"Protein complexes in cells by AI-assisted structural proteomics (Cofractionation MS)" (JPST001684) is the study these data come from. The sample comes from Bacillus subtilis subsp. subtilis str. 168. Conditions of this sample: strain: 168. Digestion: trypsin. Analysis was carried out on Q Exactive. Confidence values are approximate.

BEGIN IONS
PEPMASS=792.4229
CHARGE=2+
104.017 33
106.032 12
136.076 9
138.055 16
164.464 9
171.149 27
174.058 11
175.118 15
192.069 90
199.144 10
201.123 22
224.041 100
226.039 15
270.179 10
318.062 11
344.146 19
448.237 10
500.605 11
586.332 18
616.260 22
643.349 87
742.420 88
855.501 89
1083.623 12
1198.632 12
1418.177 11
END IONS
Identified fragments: 175.118 -> y1 | 201.123 -> b2 | 270.179 -> int IVG | 344.146 -> int DDI | 586.332 -> y6 | 616.260 -> b6 | 643.349 -> y7 | 742.420 -> y8 | 855.501 -> y9 | 1083.623 -> y11 | 1198.632 -> y12
Possible sequences:
1. ISGQDDIIVGSPVAGR (uncertain)
2. LSGQDDIIVGSPVAGR (uncertain)
I/L variants: identical fragment masses.
Precursor neutral mass: 1582.831 Da